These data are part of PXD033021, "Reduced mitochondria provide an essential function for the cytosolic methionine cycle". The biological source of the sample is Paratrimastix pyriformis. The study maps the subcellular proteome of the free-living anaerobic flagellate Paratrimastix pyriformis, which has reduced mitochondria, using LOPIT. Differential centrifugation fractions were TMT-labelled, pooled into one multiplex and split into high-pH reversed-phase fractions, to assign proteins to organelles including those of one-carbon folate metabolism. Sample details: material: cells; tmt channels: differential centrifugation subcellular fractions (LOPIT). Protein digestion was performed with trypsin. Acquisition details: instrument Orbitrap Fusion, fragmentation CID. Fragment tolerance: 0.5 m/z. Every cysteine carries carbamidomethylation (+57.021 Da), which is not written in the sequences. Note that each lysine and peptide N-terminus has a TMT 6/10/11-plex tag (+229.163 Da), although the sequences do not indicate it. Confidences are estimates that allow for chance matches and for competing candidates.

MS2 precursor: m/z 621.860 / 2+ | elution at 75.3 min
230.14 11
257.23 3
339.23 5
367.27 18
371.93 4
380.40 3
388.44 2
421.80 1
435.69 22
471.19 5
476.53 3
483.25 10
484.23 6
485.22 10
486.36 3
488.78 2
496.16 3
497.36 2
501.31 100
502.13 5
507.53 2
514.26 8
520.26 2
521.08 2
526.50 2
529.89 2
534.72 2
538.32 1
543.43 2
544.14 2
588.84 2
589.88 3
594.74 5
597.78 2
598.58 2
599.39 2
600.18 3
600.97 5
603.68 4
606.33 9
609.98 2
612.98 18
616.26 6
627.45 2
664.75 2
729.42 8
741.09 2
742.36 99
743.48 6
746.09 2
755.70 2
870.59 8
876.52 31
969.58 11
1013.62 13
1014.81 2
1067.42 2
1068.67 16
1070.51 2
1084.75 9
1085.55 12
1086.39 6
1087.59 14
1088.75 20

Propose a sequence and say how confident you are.
HFLDQVVR (secure, 99%)

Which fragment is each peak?
m/z 501.31: y4
m/z 616.26: y5
m/z 729.42: y6
m/z 876.52: y7
m/z 367.27: b1
m/z 514.26: b2
m/z 627.45: b3
m/z 742.36: b4
m/z 870.59: b5
m/z 435.69: b5++
m/z 969.58: b6
m/z 485.22: b6++
m/z 1068.67: b7
m/z 257.23: y2-NH3
m/z 339.23: a1
m/z 612.98: precursor-H2O++
m/z 502.13: y4 isotope
m/z 743.48: b4 isotope

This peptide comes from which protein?
Histone H4 (PAPYR_1215, A0ABQ8UHJ3), residues 61 to 68.

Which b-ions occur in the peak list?
b1, b2, b3, b4, b5, b6 and b7.

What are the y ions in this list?
y4, y5, y6 and y7.

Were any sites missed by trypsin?
Zero missed sites.